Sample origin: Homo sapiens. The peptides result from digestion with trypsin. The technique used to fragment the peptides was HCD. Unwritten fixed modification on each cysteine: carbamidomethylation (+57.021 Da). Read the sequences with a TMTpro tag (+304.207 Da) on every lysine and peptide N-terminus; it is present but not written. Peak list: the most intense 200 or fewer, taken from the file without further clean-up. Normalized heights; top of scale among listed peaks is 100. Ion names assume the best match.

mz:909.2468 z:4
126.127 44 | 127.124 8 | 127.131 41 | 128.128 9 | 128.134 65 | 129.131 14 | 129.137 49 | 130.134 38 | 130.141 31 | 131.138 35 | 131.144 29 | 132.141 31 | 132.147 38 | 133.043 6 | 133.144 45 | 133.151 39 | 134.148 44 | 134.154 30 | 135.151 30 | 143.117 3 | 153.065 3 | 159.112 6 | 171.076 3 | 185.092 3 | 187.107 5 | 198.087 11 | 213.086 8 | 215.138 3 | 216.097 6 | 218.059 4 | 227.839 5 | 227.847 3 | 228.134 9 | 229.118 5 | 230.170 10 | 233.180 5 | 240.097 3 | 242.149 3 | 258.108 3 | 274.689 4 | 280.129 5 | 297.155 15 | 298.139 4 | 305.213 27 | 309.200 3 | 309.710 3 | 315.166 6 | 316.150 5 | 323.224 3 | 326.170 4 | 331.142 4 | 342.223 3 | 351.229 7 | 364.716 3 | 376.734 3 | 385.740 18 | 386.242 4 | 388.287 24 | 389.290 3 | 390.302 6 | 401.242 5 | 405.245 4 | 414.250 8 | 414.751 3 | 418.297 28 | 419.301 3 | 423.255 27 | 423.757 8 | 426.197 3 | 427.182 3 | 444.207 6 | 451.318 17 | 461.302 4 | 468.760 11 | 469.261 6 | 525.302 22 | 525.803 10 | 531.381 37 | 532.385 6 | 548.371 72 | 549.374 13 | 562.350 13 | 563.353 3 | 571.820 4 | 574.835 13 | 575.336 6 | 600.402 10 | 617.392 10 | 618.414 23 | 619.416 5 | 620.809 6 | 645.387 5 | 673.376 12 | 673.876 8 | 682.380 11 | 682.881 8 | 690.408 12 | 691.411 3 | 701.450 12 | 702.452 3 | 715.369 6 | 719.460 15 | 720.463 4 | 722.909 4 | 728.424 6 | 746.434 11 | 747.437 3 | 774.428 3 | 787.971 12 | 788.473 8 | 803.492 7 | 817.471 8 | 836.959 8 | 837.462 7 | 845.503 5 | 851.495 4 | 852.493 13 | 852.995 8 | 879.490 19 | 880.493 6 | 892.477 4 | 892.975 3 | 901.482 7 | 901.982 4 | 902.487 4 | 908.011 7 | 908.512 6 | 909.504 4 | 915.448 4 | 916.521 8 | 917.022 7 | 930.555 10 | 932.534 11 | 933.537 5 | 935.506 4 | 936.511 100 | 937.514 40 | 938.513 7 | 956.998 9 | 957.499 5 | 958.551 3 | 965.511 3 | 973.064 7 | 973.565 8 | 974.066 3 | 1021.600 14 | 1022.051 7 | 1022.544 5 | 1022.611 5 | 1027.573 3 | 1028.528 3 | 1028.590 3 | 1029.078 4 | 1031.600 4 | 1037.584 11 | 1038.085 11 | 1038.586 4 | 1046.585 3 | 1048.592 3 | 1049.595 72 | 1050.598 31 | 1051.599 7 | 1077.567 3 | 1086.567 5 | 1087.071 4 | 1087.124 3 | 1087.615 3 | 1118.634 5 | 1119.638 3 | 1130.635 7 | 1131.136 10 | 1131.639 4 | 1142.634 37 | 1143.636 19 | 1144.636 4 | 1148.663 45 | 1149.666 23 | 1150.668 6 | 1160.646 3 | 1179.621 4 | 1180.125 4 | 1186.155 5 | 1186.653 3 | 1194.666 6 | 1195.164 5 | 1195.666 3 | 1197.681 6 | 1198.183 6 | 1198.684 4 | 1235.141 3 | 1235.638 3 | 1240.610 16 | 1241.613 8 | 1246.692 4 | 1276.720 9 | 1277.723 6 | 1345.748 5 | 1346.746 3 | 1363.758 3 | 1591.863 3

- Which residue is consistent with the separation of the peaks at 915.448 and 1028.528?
  That is a gap of 113.080, so it matches leucine or isoleucine (L/I) (residue mass 113.084).

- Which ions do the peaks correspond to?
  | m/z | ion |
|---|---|
| 451.32 | y1 +K |
| 548.37 | y2 +P |
| 274.69 | y2(2+) |
| 715.37 | y3 +S[Phospho] |
| 915.45 | y5 +AE |
| 1028.53 | y6 +L |
| 1240.61 | y8 +PD |
| 620.81 | y8(2+) |
| 836.96 | y9(2+) +K |
| 901.48 | y10(2+) +E |
| 965.51 | y11(2+) +Q |
| 1022.05 | y12(2+) +L |
| 1086.57 | y13(2+) +E |
| 1179.62 | y15(2+) +SV |
| 418.30 | b1 +L |
| 531.38 | b2 +L |
| 618.41 | b3 +S |
| 719.46 | b4 +T |
| 879.49 | b5 +C |
| 936.51 | b6 +G |
| 1049.60 | b7 +L |
| 1148.66 | b8 +V |
| 1276.72 | b9 +Q |
| 1363.76 | b10 +S |
| 1591.86 | b12 +VE |
| 1197.68 | b16(2+) |
| 617.39 | y3-H3PO4 |
| 309.20 | y3-H3PO4(2+) |
| 746.43 | y4-H3PO4 |
| 817.47 | y5-H3PO4 |
| 930.56 | y6-H3PO4 |
| 1142.63 | y8-H3PO4 |
| 571.82 | y8-H3PO4(2+) |
| 787.97 | y9-H3PO4(2+) |
| 852.49 | y10-H3PO4(2+) |
| 892.48 | y10-H2O(2+) |
| 916.52 | y11-H3PO4(2+) |
| 957.00 | y11-NH3(2+) |
| 973.06 | y12-H3PO4(2+) |
| 1037.58 | y13-H3PO4(2+) |
| 1077.57 | y13-H2O(2+) |
| 1087.12 | y14-H3PO4(2+) |
| 1194.67 | y16-H3PO4(2+) |
| 1235.14 | y16-NH3(2+) |
| 600.40 | b3-H2O |
| 701.45 | b4-H2O |
| 1345.75 | b10-H2O |
| 390.30 | a1 |
| 851.50 | a5 |
| 908.51 | a6 |
| 1021.60 | a7 |
| 159.11 | internal SV-CO |
| 185.09 | internal PD-CO |
| 187.11 | internal SV |
| 198.09 | internal QS-H2O |
| 213.09 | internal PD |
| 216.10 | internal QS |
| 218.06 | internal CG |
| 228.13 | internal VQ |
| 229.12 | internal VE |
| 240.10 | internal QE-H2O |
| 242.15 | internal LQ |
| 258.11 | internal QE |
| 297.16 | internal VQS-H2O |
| 298.14 | internal SVE-H2O |
| 315.17 | internal VQS |
| 316.15 | internal SVE |
| 326.17 | internal PDL |
| 331.14 | internal CGL |
| 444.21 | internal QSVE |
| 562.35 | internal EK |
| 645.39 | internal KPD |
| 690.41 | internal QEK |
| 774.43 | internal EKPD |
| 803.49 | internal LQEK |
| 133.04 | C(cam) immonium |
| 305.21 | cleaved tag |
| 126.13 | reporter ion |
| 127.12 | reporter ion |
| 127.13 | reporter ion |
| 128.13 | reporter ion |
| 128.13 | reporter ion |
| 129.13 | reporter ion |
| 129.14 | reporter ion |
| 130.13 | reporter ion |
| 130.14 | reporter ion |
| 131.14 | reporter ion |
| 131.14 | reporter ion |
| 132.14 | reporter ion |
| 132.15 | reporter ion |
| 133.14 | reporter ion |
| 133.15 | reporter ion |
| 134.15 | reporter ion |
| 134.15 | reporter ion |
| 135.15 | reporter ion |
| 419.30 | b1 M+1 |
| 532.39 | b2 M+1 |
| 549.37 | y2 M+1 |
| 563.35 | internal EK M+1 |
| 619.42 | b3 M+1 |
| 691.41 | internal QEK M+1 |
| 702.45 | b4-H2O M+1 |
| 720.46 | b4 M+1 |
| 747.44 | y4-H3PO4 M+1 |
| 788.47 | y9-H3PO4(2+) M+1 |
| 837.46 | y9(2+) M+1 |
| 853.00 | y10-H3PO4(2+) M+1 |
| 880.49 | b5 M+1 |
| 892.98 | y10-H2O(2+) M+1 |
| 901.98 | y10(2+) M+1 |
| 902.49 | y10(2+) M+2 |
| 917.02 | y11-H3PO4(2+) M+1 |
| 937.51 | b6 M+1 |
| 938.51 | b6 M+2 |
| 957.50 | y11-NH3(2+) M+1 |
| 973.57 | y12-H3PO4(2+) M+1 |
| 974.07 | y12-H3PO4(2+) M+2 |
| 1022.54 | y12(2+) M+1 |
| 1022.61 | a7 M+1 |
| 1038.09 | y13-H3PO4(2+) M+1 |
| 1038.59 | y13-H3PO4(2+) M+2 |
| 1050.60 | b7 M+1 |
| 1051.60 | b7 M+2 |
| 1087.07 | y13(2+) M+1 |
| 1143.64 | y8-H3PO4 M+1 |
| 1144.64 | y8-H3PO4 M+2 |
| 1149.67 | b8 M+1 |
| 1150.67 | b8 M+2 |
| 1180.13 | y15(2+) M+1 |
| 1195.16 | y16-H3PO4(2+) M+1 |
| 1195.67 | y16-H3PO4(2+) M+2 |
| 1198.18 | b16(2+) M+1 |
| 1198.68 | b16(2+) M+2 |
| 1235.64 | y16-NH3(2+) M+1 |
| 1241.61 | y8 M+1 |
| 1277.72 | b9 M+1 |
| 1346.75 | b10-H2O M+1 |

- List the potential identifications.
  1. LLSTCGLVQSVELQEKPDLAES[Phospho]PK (99%)

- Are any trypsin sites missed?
  Missed sites: 0.

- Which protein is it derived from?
  Ribosomal RNA-processing protein 7 homolog A (RRP7A, Q9Y3A4), residues 78 to 101.

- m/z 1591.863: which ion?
  Assignment for m/z 1591.863: b12, i.e. the first 12 residues (LLSTCGLVQSVE), charge 1+.